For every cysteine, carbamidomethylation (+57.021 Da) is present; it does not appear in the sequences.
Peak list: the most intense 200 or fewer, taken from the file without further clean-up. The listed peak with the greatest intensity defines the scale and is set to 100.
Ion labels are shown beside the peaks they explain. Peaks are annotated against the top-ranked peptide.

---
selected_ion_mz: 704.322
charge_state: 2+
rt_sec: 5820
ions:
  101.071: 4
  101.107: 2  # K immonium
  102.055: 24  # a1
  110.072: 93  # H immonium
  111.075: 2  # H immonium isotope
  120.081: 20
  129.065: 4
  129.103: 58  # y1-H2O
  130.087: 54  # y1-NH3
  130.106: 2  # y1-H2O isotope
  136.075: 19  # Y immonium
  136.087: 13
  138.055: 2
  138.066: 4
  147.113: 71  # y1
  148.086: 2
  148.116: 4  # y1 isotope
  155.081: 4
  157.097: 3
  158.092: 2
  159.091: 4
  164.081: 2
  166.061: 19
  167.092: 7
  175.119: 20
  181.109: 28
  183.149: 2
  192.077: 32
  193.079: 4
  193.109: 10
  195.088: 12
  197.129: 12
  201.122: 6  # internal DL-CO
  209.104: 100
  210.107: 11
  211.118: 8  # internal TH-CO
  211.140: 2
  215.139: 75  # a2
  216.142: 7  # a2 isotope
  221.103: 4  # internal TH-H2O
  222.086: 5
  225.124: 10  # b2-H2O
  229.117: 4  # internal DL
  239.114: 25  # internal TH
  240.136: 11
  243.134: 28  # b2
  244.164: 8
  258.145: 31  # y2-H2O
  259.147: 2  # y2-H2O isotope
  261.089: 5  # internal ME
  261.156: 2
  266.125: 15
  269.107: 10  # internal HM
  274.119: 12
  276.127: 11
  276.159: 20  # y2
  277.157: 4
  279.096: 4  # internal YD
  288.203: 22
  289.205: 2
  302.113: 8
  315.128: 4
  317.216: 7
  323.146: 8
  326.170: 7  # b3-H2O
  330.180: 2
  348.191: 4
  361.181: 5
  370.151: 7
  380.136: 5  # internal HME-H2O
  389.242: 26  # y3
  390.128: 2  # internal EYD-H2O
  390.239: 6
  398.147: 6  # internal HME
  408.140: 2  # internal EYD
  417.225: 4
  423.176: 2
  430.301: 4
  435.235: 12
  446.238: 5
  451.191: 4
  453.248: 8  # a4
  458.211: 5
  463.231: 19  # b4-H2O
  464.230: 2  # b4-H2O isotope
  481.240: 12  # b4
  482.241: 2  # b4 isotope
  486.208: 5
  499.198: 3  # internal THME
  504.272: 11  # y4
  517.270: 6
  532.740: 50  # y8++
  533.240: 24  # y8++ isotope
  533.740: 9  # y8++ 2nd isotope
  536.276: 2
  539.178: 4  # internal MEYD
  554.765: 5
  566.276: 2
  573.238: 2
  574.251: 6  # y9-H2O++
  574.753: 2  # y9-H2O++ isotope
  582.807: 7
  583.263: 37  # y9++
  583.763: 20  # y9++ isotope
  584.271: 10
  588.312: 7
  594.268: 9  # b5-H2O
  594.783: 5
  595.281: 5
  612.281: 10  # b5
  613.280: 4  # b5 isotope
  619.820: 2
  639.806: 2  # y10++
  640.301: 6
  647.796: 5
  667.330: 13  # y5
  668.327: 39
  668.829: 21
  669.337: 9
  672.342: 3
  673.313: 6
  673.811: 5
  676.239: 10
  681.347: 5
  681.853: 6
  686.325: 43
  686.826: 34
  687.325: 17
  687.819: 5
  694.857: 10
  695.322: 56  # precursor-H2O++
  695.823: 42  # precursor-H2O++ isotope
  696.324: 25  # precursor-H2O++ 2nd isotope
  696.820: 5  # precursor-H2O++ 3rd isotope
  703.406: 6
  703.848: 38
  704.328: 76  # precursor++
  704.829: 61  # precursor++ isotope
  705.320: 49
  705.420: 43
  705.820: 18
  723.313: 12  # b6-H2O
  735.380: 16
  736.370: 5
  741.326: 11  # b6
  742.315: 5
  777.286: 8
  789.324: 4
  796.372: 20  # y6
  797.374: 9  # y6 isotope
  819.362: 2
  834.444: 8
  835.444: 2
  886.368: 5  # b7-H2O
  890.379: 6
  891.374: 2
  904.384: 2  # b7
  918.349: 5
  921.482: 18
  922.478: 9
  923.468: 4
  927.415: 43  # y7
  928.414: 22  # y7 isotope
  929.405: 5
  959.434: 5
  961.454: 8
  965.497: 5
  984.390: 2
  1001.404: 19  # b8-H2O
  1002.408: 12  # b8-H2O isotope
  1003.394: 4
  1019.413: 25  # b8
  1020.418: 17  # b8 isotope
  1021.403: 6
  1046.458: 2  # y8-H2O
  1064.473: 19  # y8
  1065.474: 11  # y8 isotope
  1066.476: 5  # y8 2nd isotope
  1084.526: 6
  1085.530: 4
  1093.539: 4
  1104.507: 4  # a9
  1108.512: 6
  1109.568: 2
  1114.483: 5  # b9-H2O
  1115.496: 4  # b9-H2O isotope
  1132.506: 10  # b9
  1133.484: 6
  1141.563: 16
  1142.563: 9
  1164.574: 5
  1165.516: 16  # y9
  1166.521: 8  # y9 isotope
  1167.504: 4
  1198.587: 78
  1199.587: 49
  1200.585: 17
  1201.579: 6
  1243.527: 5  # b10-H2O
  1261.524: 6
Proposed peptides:
#1 ELTHMEYDLEK: good
Mods: none
Formula: C61H94N14O22S
Order not fixed by the main ion series: none

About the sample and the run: Derived from Homo sapiens. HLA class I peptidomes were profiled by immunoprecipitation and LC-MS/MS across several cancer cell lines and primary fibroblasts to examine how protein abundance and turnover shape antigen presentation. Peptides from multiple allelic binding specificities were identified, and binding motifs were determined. Precursors were fragmented using HCD.